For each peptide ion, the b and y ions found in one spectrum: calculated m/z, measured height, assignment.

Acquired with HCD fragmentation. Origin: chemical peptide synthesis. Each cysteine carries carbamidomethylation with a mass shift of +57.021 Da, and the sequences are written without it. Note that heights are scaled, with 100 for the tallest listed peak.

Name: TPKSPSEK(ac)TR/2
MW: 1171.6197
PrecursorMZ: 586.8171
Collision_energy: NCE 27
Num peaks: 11
199.108 10 b2
327.203 22 b3
380.203 3 y6^2
414.235 23 b4
446.272 2 y3
487.767 100 y8^2
536.293 32 y9^2
662.347 3 y5
759.400 63 y6
846.432 52 y7
974.527 14 y8

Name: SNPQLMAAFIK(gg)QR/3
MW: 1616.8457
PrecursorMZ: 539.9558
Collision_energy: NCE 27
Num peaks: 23
175.119 6 y1
202.082 36 b2
273.161 3 y3^2
303.178 16 y2
329.703 10 y4^2
403.238 12 y5^2
427.194 2 b4
438.756 2 y6^2
474.275 4 y7^2
539.795 20 y8^2
540.278 15 b5
545.315 48 y3
596.337 5 y9^2
658.399 31 y4
671.318 2 b6
708.893 100 y11^2
742.355 5 b7
805.468 19 y5
813.392 4 b8
876.505 16 y6
947.542 16 y7
1078.583 12 y8
1191.667 14 y9

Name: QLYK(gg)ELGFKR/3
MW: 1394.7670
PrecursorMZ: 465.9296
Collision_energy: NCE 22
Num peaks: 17
175.119 4 y1
225.645 1 y3^2
242.150 10 b2
254.156 9 y4^2
303.214 3 y2
310.698 54 y5^2
375.219 11 y6^2
405.213 2 b3
445.243 7 b6^2
450.282 6 y3
496.288 28 y7^2
507.304 38 y4
577.819 100 y8^2
620.388 8 y5
634.362 16 y9^2
749.430 3 y6
776.394 3 b5

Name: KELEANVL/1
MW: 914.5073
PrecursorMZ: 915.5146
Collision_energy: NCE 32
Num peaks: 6
258.145 40 b2
371.229 48 b3
500.271 51 b4
571.309 100 b5
685.352 47 b6
784.420 77 b7

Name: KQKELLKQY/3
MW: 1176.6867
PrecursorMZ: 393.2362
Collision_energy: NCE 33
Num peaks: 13
182.081 100 y1
257.161 56 b2
257.653 4 b4^2
310.140 44 y2
370.737 4 b6^2
385.256 12 b3
434.784 12 b7^2
438.235 60 y3
514.298 8 b4
551.319 36 y4
627.382 16 b5
664.403 8 y5
740.466 28 b6

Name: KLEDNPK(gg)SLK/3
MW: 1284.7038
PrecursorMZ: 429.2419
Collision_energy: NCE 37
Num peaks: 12
147.113 100 y1
242.186 16 b2
260.197 29 y2
343.713 38 y5^2
347.229 87 y3
349.179 9 b6^2
371.229 30 b3
486.256 43 b4
589.367 33 y4
600.299 17 b5
686.420 51 y5
697.352 7 b6

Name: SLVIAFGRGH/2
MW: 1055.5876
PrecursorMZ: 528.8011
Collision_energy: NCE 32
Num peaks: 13
156.077 25 y1
201.123 64 b2
213.098 2 y2
300.192 46 b3
322.667 5 y6^2
379.209 7 y7^2
413.276 6 b4
426.221 19 y4
428.743 7 y8^2
573.289 50 y5
644.326 100 y6
757.410 75 y7
856.479 29 y8

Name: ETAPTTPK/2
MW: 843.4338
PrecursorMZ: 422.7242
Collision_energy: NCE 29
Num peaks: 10
147.113 5 y1
231.098 4 b2
244.166 33 y2
272.160 100 y5^2
307.679 8 y6^2
345.213 14 y3
446.261 13 y4
543.314 71 y5
614.351 24 y6
715.398 3 y7

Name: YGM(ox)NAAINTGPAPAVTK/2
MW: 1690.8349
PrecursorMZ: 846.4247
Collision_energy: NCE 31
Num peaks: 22
147.113 7 y1
221.092 7 b2
248.160 28 y2
347.229 14 y3
368.127 20 b3
418.266 6 y4
482.170 11 b4
515.319 100 y5
553.208 24 b5
586.356 5 y6
624.245 18 b6
683.409 29 y7
737.329 10 b7
740.430 58 y8
841.478 39 y9
851.372 2 b8
955.521 96 y10
1068.605 66 y11
1139.642 69 y12
1177.531 2 b12
1210.679 16 y13
1324.722 14 y14

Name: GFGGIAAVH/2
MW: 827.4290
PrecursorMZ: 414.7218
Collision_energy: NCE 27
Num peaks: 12
156.077 24 y1
205.097 34 b2
255.145 12 y2
262.119 8 b3
319.140 6 b4
326.182 9 y3
386.211 6 y8^2
397.219 32 y4
432.224 3 b5
510.303 9 y5
567.325 16 y6
624.346 100 y7

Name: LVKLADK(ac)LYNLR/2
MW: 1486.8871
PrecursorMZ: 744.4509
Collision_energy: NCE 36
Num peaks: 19
175.119 12 y1
213.160 7 b2
288.203 6 y2
341.255 5 b3
402.246 8 y3
454.339 18 b4
525.376 3 b5
565.309 16 y4
638.375 25 y10^2
640.403 2 b6
678.393 15 y5
687.909 2 y11^2
810.508 1 b7
848.499 55 y6
963.526 39 y7
1034.563 100 y8
1147.647 80 y9
1275.742 27 y10
1374.810 1 y11